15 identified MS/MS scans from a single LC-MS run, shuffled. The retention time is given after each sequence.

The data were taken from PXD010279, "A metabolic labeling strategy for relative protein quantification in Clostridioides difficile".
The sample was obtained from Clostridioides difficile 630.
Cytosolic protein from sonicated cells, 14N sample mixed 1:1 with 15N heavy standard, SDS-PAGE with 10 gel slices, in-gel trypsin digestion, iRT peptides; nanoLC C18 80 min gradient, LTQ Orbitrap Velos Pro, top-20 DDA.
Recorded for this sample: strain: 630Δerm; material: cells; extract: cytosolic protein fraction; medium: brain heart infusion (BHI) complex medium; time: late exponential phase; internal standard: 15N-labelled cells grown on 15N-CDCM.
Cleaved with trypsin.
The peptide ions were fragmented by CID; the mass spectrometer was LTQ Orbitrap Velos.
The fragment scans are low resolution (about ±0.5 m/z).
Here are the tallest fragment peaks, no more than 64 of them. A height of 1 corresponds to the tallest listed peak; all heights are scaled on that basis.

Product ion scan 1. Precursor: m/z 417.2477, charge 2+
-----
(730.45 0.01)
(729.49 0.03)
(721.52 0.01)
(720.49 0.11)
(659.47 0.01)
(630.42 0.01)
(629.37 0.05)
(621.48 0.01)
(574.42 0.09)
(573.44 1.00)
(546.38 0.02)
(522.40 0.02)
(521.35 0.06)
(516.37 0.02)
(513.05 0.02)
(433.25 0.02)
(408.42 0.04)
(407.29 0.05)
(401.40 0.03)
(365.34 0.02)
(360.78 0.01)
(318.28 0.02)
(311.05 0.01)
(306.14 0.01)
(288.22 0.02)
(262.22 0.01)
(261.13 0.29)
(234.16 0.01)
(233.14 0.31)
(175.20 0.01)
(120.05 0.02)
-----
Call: LFGDIIR
Confidence: 0.99
Other possibilities: none
Fragment ions: imm. F 120.05, y1 175.20, a2 233.14, b2 261.13, y2 288.22, y3 401.40, b4 433.25, y4 516.37, b5 546.38, y5 573.44, y5 isotope 574.42, b6 659.47, y6 720.49, y6 isotope 721.52
Recorded at 57.6 min

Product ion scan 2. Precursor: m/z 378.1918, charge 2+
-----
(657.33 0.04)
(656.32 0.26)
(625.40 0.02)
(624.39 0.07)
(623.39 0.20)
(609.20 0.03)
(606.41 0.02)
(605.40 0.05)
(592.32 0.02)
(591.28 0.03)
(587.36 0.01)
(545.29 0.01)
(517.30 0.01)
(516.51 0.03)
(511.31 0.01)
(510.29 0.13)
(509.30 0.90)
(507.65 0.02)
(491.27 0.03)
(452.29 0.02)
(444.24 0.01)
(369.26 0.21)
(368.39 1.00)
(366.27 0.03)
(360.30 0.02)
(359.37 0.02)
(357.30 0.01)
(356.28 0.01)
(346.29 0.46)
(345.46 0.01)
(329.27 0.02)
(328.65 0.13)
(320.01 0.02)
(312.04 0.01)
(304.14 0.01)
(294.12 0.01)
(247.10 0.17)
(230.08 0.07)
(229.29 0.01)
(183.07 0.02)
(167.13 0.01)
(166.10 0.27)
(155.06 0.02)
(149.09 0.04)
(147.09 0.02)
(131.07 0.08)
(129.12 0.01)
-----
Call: VM[Oxidation]GGTFK
Confidence: 0.99
Other possibilities: none
Fragment ions: b2-NH3 230.08, b2 247.10, y6^2+ 328.65, y4 452.29, y5-H2O 491.27, y5 509.30, y5 isotope 510.29, b6-H2O 591.28, b6 609.20, y6 656.32, y6 isotope 657.33
Recorded at 14.9 min

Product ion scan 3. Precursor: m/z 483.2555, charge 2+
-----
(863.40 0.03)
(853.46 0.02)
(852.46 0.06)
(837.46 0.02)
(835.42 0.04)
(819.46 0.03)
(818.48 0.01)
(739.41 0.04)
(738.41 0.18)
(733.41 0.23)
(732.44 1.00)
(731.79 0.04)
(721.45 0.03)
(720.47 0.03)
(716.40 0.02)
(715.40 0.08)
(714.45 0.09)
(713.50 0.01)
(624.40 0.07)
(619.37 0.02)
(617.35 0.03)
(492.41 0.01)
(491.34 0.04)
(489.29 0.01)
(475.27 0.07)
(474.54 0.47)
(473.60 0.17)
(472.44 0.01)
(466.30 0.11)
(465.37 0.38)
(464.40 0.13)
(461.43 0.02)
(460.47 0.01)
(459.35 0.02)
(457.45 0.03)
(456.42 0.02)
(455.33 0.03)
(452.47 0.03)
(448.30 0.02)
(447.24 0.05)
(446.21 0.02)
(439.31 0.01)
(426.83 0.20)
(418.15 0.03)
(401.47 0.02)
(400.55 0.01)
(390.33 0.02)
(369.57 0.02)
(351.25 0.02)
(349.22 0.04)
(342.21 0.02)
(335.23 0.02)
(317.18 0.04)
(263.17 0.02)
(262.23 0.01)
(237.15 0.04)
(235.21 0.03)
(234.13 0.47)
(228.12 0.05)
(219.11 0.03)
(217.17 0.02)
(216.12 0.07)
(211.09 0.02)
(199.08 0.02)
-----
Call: INNFKDSK
Confidence: 0.99
Other possibilities: none
Fragment ions: y2-H2O 216.12, b2 228.12, y2 234.13, y3 349.22, y7^2+ 426.83, y4-H2O 459.35, precursor-H2O^2+ 474.54, b5 617.35, y5 624.40, b6-H2O 714.45, y6-H2O 720.47, y6-NH3 721.45, b6 732.44, b6 isotope 733.41, y6 738.41, y6 isotope 739.41, b7 819.46, y7-NH3 835.42, y7 852.46, y7 isotope 853.46
Recorded at 13.6 min

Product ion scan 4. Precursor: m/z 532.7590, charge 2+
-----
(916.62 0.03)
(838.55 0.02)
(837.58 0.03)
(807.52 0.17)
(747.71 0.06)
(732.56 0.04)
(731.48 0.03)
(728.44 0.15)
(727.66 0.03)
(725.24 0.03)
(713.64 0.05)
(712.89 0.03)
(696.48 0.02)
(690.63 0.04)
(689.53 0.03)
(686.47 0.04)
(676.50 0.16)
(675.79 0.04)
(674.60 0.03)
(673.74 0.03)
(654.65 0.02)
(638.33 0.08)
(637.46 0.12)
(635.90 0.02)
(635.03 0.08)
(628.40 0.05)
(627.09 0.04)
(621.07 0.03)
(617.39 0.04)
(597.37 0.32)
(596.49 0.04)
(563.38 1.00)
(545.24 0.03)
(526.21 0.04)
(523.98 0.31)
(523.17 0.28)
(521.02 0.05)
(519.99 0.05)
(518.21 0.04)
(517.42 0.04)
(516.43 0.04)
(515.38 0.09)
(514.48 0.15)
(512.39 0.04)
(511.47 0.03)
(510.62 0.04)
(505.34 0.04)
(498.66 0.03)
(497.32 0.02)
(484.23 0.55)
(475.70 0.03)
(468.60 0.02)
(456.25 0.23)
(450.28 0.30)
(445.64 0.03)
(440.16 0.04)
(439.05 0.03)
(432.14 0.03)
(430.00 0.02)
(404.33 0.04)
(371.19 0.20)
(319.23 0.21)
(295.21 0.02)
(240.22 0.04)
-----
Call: EQMILMGDK
Confidence: 0.99
Other possibilities: none
Fragment ions: b2-H2O 240.22, y3 319.23, b3-H2O 371.19, y4 450.28, b4-H2O 484.23, precursor-H2O^2+ 523.98, y5 563.38, b5-H2O 597.37, y6 676.50, b6-H2O 728.44, y7 807.52
Recorded at 44.7 min

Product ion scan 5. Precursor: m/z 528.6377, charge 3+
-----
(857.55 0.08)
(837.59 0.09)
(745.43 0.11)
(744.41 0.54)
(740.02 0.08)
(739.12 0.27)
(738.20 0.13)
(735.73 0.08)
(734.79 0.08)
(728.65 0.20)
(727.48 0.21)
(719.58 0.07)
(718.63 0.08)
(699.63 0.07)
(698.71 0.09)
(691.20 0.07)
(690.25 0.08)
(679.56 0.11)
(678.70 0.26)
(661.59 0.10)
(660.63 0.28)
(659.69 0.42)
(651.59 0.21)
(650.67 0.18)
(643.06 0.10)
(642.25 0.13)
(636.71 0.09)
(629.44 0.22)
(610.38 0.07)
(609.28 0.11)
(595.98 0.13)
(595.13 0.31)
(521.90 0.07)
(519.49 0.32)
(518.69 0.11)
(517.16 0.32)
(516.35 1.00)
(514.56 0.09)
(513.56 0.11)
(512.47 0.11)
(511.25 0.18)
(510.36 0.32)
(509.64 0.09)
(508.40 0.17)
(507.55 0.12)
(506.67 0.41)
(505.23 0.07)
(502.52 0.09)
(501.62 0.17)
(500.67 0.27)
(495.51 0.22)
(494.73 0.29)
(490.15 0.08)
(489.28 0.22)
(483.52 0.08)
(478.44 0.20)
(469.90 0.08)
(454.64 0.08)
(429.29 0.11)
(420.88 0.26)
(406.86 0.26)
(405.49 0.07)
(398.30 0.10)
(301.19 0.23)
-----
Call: KLKEEVIDVTQPGK
Confidence: 0.99
Other possibilities: none
Fragment ions: y3 301.19, y4 or y8^2+ 429.29, b8^2+ 478.44, y6 629.44, b6 727.48, y7 744.41, y7 isotope 745.43, y8 857.55
Recorded at 66.6 min

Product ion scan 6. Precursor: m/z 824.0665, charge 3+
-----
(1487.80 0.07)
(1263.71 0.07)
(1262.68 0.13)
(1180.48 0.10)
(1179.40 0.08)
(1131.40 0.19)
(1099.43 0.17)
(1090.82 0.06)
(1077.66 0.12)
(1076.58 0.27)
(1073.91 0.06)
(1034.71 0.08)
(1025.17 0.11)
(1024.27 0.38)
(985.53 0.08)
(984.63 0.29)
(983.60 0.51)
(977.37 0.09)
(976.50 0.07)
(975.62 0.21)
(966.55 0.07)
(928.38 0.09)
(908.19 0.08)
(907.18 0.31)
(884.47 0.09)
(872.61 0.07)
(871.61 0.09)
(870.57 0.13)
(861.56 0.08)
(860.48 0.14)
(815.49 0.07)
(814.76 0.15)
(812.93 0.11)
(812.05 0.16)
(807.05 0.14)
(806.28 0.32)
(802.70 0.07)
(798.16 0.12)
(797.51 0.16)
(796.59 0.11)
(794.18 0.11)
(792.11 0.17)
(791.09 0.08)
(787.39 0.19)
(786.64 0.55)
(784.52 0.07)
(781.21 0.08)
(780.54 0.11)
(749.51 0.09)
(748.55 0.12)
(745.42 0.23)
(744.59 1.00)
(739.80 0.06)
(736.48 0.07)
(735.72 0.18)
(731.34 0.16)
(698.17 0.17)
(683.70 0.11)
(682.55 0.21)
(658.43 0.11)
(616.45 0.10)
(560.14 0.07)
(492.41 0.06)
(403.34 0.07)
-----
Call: IPNVPHPEVPQGETDEDNVEVR
Confidence: 0.99
Other possibilities: none
Fragment ions: y3 403.34, b9^2+ 492.41, y5 616.45, b6 658.43, b13^2+ 698.17, y6 731.34, y13^2+ 744.59, b14^2+ 748.55, y21^3+ 786.64, y14^2+ 794.18, b15^2+ 806.28, y7 860.48, y7 isotope 861.56, b16^2+ 870.57, b8 884.47, y16^2+ 907.18, b17^2+ 928.38, y17^2+ or y8 975.62, b9 983.60, b9 isotope 984.63, y18^2+ 1024.27, b19^2+ 1034.71, y19^2+ 1073.91, y9 1076.58, y9 isotope 1077.66, b20^2+ 1099.43, y21^2+ 1179.40, y11 1262.68, y11 isotope 1263.71, y13 1487.80
Recorded at 47.0 min

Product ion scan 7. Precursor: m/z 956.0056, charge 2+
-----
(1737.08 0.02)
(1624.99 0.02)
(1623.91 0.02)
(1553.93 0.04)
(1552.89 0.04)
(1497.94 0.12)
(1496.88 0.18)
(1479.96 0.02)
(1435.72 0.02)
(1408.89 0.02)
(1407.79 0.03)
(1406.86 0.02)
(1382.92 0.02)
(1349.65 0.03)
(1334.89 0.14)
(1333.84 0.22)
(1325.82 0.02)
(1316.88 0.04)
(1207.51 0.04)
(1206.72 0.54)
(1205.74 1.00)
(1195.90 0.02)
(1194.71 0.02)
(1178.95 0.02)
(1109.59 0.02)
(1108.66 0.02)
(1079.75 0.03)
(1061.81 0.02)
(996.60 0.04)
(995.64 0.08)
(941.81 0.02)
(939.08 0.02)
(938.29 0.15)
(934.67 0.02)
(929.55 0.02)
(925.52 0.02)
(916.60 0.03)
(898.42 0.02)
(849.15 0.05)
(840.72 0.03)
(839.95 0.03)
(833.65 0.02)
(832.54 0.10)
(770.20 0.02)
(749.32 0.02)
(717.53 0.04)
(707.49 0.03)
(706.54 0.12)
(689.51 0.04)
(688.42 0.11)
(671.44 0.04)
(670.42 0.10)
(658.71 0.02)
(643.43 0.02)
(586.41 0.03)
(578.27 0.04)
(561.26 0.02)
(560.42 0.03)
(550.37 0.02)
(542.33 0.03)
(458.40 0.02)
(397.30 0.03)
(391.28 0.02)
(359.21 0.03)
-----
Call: LTTVYQPLYDMGAVAIR
Confidence: 0.99
Other possibilities: none
Fragment ions: y3 359.21, b4-H2O 397.30, y4 458.40, a5 550.37, b5-H2O 560.42, y6 586.41, b6-H2O 688.42, b6 706.54, b6 isotope 707.49, y7 717.53, y8 832.54, y8 isotope 833.65, y15^2+ 849.15, b8 916.60, y9 995.64, y9 isotope 996.60, b9-H2O 1061.81, b9 1079.75, b10 1194.71, y11 1205.74, y11 isotope 1206.72, y12-NH3 1316.88, b11 1325.82, y12 1333.84, y12 isotope 1334.89, y13 1496.88, y13 isotope 1497.94, b14 1552.89, b14 isotope 1553.93, b15 1623.91, b15 isotope 1624.99, b16 1737.08
Recorded at 71.5 min

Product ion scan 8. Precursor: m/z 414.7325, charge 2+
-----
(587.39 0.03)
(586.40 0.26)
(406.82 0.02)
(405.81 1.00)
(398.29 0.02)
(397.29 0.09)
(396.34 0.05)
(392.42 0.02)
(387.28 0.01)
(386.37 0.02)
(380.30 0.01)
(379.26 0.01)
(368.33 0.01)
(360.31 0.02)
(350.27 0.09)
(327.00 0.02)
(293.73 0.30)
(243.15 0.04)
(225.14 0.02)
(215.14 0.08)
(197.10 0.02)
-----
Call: EIPEKGR
Confidence: 0.90
Other possibilities: none
Fragment ions: a2 or y2-NH3 215.14, b2-H2O 225.14, b2 243.15, y5^2+ 293.73, y6^2+ 350.27, precursor-H2O^2+ 405.81, y5 586.40, y5 isotope 587.39
Recorded at 11.6 min

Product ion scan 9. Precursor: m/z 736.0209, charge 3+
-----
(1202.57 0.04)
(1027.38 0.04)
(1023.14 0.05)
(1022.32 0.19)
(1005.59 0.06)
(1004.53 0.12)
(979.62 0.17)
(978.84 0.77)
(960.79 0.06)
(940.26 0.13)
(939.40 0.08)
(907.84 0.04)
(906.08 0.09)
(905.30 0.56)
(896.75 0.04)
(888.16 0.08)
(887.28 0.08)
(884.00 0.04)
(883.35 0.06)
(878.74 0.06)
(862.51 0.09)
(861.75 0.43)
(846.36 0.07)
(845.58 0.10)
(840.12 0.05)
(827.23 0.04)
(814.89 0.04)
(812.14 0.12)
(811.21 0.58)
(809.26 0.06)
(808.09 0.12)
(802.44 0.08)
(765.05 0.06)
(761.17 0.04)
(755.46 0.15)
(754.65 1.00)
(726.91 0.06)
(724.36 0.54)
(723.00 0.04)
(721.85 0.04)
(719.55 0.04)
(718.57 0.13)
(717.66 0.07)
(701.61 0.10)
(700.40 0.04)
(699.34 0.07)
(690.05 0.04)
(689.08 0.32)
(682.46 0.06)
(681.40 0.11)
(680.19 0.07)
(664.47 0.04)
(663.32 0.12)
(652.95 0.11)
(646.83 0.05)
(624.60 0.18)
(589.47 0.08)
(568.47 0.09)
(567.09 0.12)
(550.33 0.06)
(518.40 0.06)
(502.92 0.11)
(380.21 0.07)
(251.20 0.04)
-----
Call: YSFSTIMEDKPGNFAELTR
Confidence: 0.99
Other possibilities: none
Fragment ions: b2 251.20, b3-H2O 380.21, y9^2+ 502.92, y4 518.40, y10^2+ 567.09, y5 589.47, y11^2+ 624.60, y17^3+ 652.95, b6-H2O 681.40, b6-H2O isotope 682.46, y12^2+ 689.08, b6 699.34, b6 isotope 700.40, y13^2+ 754.65, y14^2+ 811.21, y15^2+ 861.75, y16^2+ 905.30, y17^2+ 978.84, y9 1004.53, y9 isotope 1005.59, y18^2+ 1022.32, b10 1202.57
Recorded at 74.8 min

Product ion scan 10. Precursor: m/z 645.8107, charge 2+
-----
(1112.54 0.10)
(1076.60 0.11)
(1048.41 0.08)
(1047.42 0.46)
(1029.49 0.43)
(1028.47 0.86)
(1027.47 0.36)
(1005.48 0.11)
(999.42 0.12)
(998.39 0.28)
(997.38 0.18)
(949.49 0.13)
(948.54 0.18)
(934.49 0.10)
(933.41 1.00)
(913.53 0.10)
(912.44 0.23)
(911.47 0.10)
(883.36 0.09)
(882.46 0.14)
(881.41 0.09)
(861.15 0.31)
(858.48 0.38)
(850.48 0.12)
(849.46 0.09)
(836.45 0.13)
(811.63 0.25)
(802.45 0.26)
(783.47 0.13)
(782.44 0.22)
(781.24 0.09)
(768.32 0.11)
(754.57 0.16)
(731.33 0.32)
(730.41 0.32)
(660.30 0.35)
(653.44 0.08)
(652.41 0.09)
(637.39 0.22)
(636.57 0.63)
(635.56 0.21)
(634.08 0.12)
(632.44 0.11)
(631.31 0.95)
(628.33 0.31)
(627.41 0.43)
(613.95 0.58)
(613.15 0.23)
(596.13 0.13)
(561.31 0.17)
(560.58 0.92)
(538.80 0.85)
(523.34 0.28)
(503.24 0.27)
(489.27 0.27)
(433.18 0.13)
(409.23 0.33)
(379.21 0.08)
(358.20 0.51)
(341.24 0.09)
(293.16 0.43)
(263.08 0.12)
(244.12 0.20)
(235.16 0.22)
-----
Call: DVAM[Oxidation]QVAAMNPK
Confidence: 0.99
Other possibilities: none
Fragment ions: y2 244.12, y3 358.20, b4 433.18, y4 489.27, y9^2+ 503.24, y10^2+ 538.80, b5 561.31, y6 631.31, y6 isotope 632.44, precursor-H2O^2+ 636.57, b6 660.30, y7 730.41, b8 802.45, y8 858.48, b9 933.41, b9 isotope 934.49, y9 1005.48, b10 1047.42, b10 isotope 1048.41, y10 1076.60
Recorded at 43.8 min

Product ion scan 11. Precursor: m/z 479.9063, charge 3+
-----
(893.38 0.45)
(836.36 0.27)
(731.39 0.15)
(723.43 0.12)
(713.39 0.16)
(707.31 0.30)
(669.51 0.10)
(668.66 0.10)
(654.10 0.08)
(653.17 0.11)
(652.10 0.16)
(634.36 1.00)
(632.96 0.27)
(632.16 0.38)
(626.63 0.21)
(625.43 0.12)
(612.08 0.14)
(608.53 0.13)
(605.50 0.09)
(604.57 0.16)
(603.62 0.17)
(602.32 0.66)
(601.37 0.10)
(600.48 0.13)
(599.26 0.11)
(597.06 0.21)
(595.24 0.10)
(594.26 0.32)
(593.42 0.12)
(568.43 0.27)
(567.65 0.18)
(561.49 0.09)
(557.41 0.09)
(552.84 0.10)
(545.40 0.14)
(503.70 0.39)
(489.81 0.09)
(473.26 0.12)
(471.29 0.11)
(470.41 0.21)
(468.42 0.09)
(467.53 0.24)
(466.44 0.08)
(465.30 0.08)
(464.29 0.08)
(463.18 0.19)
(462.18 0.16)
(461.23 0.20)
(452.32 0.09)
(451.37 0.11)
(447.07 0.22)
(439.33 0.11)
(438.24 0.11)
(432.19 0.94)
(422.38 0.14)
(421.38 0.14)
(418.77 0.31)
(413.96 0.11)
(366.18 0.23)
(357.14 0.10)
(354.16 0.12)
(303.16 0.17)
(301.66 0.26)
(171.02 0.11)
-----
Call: AVYEMLEGLEQR
Confidence: 0.99
Other possibilities: none
Fragment ions: b2 171.02, y5^2+ 301.66, y2 303.16, b6^2+ 354.16, y6^2+ 366.18, b7^2+ 418.77, y3 432.19, b4 463.18, b9^2+ 503.70, y4 545.40, y9^2+ 552.84, b10^2+ 568.43, b5 594.26, b5 isotope 595.24, y5 602.32, b11^2+ 632.16, y10^2+ 634.36, b6 707.31, y6 731.39, b7 836.36, b8 893.38
Recorded at 66.9 min

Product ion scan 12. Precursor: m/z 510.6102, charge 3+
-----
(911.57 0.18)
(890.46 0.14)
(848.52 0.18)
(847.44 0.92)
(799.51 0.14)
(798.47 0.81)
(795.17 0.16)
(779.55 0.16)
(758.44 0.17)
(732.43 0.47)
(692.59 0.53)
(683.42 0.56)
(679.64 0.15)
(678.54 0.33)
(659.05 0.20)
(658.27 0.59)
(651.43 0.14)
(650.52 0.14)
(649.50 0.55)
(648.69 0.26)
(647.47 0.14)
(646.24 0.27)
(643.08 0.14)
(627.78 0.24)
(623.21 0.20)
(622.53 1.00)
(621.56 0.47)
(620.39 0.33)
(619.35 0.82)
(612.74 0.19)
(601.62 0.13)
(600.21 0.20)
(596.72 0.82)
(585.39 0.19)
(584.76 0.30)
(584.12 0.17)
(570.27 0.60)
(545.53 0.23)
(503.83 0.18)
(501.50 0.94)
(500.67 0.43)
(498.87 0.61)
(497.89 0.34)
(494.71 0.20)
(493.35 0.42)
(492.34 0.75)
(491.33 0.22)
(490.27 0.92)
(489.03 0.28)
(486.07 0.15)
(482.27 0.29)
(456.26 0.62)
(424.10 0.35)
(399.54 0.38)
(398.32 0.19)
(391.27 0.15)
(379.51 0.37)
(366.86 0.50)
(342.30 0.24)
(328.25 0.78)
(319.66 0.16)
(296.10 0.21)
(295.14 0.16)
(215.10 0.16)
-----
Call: TLLQNIDLEQQSK
Confidence: 0.99
Other possibilities: none
Fragment ions: b2 215.10, b3 328.25, b6^2+ 342.30, y6^2+ 366.86, y7^2+ 424.10, b4 or b8^2+ 456.26, y4 490.27, y4 isotope 491.33, b5 570.27, b10^2+ 584.76, y5 619.35, y5 isotope 620.39, y11^2+ 658.27, b6 683.42, b12^2+ 692.59, y6 732.43, b7 798.47, b7 isotope 799.51, y7 847.44, y7 isotope 848.52, b8 911.57
Recorded at 54.4 min

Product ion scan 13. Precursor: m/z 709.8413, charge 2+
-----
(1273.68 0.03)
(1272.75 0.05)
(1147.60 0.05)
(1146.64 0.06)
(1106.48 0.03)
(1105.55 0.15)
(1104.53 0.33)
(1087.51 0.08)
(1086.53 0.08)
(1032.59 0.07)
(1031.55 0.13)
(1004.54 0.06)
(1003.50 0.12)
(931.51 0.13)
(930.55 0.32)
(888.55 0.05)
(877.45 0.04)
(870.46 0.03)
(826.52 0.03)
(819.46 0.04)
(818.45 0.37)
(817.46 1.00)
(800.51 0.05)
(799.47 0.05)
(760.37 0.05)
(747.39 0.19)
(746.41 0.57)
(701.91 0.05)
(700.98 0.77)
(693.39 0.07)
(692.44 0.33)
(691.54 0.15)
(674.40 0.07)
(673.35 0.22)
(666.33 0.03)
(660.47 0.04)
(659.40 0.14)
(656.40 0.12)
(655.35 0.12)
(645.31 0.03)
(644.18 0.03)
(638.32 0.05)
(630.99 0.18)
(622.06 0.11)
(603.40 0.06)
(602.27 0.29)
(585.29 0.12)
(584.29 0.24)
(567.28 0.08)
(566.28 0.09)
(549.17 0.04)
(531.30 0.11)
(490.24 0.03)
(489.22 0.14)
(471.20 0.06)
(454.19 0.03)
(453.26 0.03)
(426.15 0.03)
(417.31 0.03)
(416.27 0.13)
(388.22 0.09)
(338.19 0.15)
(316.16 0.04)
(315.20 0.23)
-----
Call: SANDTIASQDTPAK
Confidence: 0.99
Other possibilities: none
Fragment ions: y3 315.20, b4 388.22, y4 416.27, y4 isotope 417.31, b5-H2O 471.20, b5 489.22, b5 isotope 490.24, y5 531.30, b6-H2O 584.29, b6 602.27, b6 isotope 603.40, y12-H2O^2+ 622.06, y12^2+ 630.99, a7 645.31, b7-H2O 655.35, b7-NH3 656.40, y6 659.40, y6 isotope 660.47, y13^2+ 666.33, b7 673.35, b7 isotope 674.40, precursor-H2O^2+ 700.98, y7 746.41, y7 isotope 747.39, b8 760.37, y8-H2O 799.47, y8 817.46, y8 isotope 818.45, b9-H2O 870.46, b9 888.55, y9 930.55, y9 isotope 931.51, b10 1003.50, b10 isotope 1004.54, y10 1031.55, y10 isotope 1032.59, b11-H2O 1086.53, b11 1104.53, b11 isotope 1105.55, y11 1146.64, y11 isotope 1147.60, b13 1272.75, b13 isotope 1273.68
Recorded at 22.5 min

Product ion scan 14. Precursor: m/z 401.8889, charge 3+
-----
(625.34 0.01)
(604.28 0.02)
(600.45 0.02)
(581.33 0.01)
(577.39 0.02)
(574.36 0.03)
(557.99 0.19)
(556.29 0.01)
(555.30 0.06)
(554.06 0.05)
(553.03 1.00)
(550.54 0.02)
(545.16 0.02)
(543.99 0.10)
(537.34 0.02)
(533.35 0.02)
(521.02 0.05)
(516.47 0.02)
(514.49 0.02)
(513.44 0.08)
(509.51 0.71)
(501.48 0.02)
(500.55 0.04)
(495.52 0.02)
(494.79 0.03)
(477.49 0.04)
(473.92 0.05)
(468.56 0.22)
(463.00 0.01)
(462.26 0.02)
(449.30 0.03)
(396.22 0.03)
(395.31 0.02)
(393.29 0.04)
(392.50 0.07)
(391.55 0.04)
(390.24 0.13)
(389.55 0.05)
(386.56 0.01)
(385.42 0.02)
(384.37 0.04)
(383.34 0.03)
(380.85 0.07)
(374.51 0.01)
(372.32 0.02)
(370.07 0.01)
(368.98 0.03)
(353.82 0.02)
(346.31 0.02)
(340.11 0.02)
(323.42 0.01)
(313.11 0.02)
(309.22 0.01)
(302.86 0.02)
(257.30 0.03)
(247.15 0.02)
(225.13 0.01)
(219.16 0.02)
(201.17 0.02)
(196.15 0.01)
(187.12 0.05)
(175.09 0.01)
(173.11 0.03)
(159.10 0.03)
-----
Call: VSAM[Oxidation]QASPIRK
Confidence: 0.98
Other possibilities: none
Fragment ions: a2 159.10, b2 187.12, y8^2+ 473.92, y9^2+ 509.51, y4 513.44, y4 isotope 514.49, y10-H2O^2+ 543.99, y10^2+ 553.03, y5 600.45
Recorded at 17.0 min

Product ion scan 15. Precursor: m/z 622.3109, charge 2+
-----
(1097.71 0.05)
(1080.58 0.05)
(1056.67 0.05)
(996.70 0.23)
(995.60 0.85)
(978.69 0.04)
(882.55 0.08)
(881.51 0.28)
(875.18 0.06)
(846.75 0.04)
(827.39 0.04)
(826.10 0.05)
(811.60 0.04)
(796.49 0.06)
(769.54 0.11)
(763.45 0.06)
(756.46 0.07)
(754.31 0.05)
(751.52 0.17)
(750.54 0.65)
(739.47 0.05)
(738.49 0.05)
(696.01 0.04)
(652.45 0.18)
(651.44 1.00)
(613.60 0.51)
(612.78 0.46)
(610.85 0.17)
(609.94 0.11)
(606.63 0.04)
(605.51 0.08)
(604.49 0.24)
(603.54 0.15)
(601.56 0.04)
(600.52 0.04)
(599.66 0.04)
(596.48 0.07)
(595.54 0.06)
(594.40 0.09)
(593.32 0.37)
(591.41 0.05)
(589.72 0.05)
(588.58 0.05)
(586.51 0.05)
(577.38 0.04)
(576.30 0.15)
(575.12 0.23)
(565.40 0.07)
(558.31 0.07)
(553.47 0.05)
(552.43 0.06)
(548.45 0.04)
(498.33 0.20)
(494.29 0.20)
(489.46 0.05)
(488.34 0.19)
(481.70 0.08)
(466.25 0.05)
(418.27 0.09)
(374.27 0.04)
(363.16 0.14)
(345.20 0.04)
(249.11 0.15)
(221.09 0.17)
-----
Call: TFNMVYNNLK
Confidence: 0.99
Other possibilities: none
Fragment ions: a2 221.09, b2 249.11, b3-H2O 345.20, b3 363.16, y3 374.27, a4 466.25, y4 488.34, y4 isotope 489.46, b4 494.29, y8^2+ 498.33, b5 593.32, b5 isotope 594.40, precursor-H2O^2+ 613.60, y5 651.44, y5 isotope 652.45, b6-H2O 738.49, y6 750.54, y6 isotope 751.52, b6 756.46, y7 881.51, y7 isotope 882.55, y8 995.60, y8 isotope 996.70, b9-NH3 1080.58, b9 1097.71
Recorded at 48.9 min